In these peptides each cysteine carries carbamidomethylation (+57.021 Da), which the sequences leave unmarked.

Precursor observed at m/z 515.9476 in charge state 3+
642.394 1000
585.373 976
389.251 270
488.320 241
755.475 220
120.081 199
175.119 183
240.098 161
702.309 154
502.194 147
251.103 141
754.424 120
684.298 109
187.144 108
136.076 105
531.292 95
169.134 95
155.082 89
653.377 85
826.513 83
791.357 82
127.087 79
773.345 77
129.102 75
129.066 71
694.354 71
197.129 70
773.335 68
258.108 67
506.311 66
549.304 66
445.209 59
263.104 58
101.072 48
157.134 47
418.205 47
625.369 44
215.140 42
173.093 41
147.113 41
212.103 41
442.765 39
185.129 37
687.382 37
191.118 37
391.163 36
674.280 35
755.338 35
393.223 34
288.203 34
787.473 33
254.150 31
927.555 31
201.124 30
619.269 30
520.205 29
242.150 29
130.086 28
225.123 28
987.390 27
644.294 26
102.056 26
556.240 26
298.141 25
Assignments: y1 +R 175.119, y2 +L 288.203, y3 +T 389.251, y4 +V 488.320, y5 +P 585.373, y6 +G 642.394, y7 +L 755.475, y8 +A 826.513, y9 +T 927.555, b2 +EQ 258.108, b4 +FD 520.205, b5 +V 619.269, b7 +TA 791.357, y6-NH3 625.369, b2-H2O 240.098, b4-H2O 502.194, b6-H2O 702.309, b7-H2O 773.345, a1 102.056, int(GP-CO) 127.087, int(GP) 155.082, int(AL-CO) 157.134, int(PV-CO) 169.134, int(TA) 173.093, int(AL) 185.129, int(TL-CO) 187.144, int(PV) 197.129, int(VT) 201.124, int(TL) 215.140, int(ALG) 242.150, int(GPV) 254.150, int(FD) 263.104, int(QFD) 391.163, imm Q 101.072, imm F 120.081
Rank 1: EQFDVTALGPVTLR, 99%
Modifications: none
Elemental formula: C69H112N18O22
Error: +0.7 ppm

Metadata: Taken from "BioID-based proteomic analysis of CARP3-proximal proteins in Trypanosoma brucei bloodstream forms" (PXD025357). The sample was obtained from Trypanosoma brucei. Protein digestion was performed with trypsin. The instrument used was Q Exactive. Where isotope peaks gave a fragment's charge, it was converted to its singly charged m/z.